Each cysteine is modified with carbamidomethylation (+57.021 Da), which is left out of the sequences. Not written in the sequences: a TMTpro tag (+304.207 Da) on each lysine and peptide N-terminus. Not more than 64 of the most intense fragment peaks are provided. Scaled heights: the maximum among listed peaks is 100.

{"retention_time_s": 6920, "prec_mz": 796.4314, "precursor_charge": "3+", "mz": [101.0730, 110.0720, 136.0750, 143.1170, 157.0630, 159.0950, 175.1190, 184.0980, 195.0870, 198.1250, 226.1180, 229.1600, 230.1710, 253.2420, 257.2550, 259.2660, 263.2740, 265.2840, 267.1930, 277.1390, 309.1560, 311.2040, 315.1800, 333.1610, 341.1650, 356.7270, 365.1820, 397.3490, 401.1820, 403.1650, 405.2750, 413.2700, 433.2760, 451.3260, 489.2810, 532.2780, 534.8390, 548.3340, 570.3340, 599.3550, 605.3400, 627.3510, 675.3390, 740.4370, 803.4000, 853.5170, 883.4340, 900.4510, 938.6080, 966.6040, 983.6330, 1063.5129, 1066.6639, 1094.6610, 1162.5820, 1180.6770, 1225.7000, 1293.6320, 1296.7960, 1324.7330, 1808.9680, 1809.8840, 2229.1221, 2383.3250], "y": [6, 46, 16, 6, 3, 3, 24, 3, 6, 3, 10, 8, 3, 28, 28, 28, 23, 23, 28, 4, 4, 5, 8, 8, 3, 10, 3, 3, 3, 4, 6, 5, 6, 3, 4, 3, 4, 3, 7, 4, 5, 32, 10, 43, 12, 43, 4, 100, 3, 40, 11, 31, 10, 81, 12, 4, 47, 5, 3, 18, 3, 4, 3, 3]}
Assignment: QHGIILQMVYPQADSNLR
How sure: 0.99
Mods: only the fixed ones | Intensity explained: 66% | Residues whose order the peaks leave open: A13-D14, S15-L17
Matched peaks: 110.0720 imm(H), 136.0750 imm(Y), 175.1190 y1, 195.0870 HG internal, 198.1250 PQ-CO internal, 226.1180 PQ internal, 405.2750 a1, 433.2760 b1, 489.2810 y4, 570.3340 b2, 599.3550 a3, 627.3510 b3, 675.3390 y6, 740.4370 b4, 803.4000 y7, 853.5170 b5, 883.4340 y8-NH3, 900.4510 y8, 938.6080 a6, 966.6040 b6, 1063.5129 y9, 1066.6639 a7, 1094.6610 b7, 1162.5820 y10, 1225.7000 b8, 1293.6320 y11

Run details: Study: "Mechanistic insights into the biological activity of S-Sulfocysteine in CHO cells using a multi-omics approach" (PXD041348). Organism: Cricetulus griseus. Conditions of this sample: run type: fraction series; strain: CHO-K1 GS; material: cells; extract: tryptic peptides, high pH reversed-phase fraction; fraction: fraction 4. Enzyme used for proteolysis: trypsin. Measured on timsTOF Pro.